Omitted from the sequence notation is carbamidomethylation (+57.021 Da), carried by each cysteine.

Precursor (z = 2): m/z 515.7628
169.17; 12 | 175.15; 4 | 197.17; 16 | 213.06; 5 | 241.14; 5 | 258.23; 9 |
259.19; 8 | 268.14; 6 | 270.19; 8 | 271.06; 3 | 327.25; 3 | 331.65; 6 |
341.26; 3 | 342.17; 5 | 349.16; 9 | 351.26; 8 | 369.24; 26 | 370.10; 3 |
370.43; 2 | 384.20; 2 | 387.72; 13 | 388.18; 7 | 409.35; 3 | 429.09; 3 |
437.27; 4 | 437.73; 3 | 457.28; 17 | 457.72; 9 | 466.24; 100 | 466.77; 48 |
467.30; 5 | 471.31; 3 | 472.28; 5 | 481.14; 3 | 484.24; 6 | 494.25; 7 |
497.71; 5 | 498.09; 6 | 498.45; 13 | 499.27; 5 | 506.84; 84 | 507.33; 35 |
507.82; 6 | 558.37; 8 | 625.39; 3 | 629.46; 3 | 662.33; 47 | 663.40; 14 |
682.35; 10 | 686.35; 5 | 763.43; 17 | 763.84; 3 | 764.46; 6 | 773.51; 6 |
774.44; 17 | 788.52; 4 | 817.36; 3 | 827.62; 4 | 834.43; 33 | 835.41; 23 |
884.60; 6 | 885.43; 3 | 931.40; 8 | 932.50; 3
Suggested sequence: VPATPTDAMK
Conf.: 99%
Elemental formula: C44H75N11O15S; Calculated monoisotopic mass: 1029.5165 Da; Error: -5.3 ppm; Share of listed intensity explained: 59%; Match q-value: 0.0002; Species: Prymnesium parvum; Precursor neutral mass: 1029.511 Da
What each peak is:
169.17; 12 <a2> | 175.15; 4 <n/a> | 197.17; 16 <b2> | 213.06; 5 <n/a> | 241.14; 5 <n/a> | 258.23; 9 <n/a> |
259.19; 8 <n/a> | 268.14; 6 <b3> | 270.19; 8 <n/a> | 271.06; 3 <n/a> | 327.25; 3 <n/a> | 331.65; 6 <y6++> |
341.26; 3 <a4> | 342.17; 5 <n/a> | 349.16; 9 <y3> | 351.26; 8 <b4-H2O> | 369.24; 26 <b4> | 370.10; 3 <b4 iso1> |
370.43; 2 <n/a> | 384.20; 2 <n/a> | 387.72; 13 <n/a> | 388.18; 7 <n/a> | 409.35; 3 <n/a> | 429.09; 3 <n/a> |
437.27; 4 <n/a> | 437.73; 3 <n/a> | 457.28; 17 <y9-H2O++> | 457.72; 9 <n/a> | 466.24; 100 <b5> | 466.77; 48 <n/a> |
467.30; 5 <n/a> | 471.31; 3 <n/a> | 472.28; 5 <n/a> | 481.14; 3 <n/a> | 484.24; 6 <n/a> | 494.25; 7 <n/a> |
497.71; 5 <n/a> | 498.09; 6 <n/a> | 498.45; 13 <n/a> | 499.27; 5 <n/a> | 506.84; 84 <prec-H2O++> | 507.33; 35 <n/a> |
507.82; 6 <n/a> | 558.37; 8 <n/a> | 625.39; 3 <n/a> | 629.46; 3 <n/a> | 662.33; 47 <y6> | 663.40; 14 <y6 iso1> |
682.35; 10 <b7> | 686.35; 5 <n/a> | 763.43; 17 <y7> | 763.84; 3 <n/a> | 764.46; 6 <n/a> | 773.51; 6 <n/a> |
774.44; 17 <n/a> | 788.52; 4 <n/a> | 817.36; 3 <y8-NH3> | 827.62; 4 <n/a> | 834.43; 33 <y8> | 835.41; 23 <y8 iso1> |
884.60; 6 <n/a> | 885.43; 3 <n/a> | 931.40; 8 <y9> | 932.50; 3 <y9 iso1>

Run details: The sample analysed here came from Prymnesium parvum. Conditions of this sample: strain: 12B1; material: lyophilized cell pellet; extract: tryptic peptides (urea/SDS lysate). Cleavage enzyme: trypsin. Instrument and fragmentation method: Orbitrap Fusion, CID. Low-resolution MS/MS; allow 0.5 m/z on fragment masses.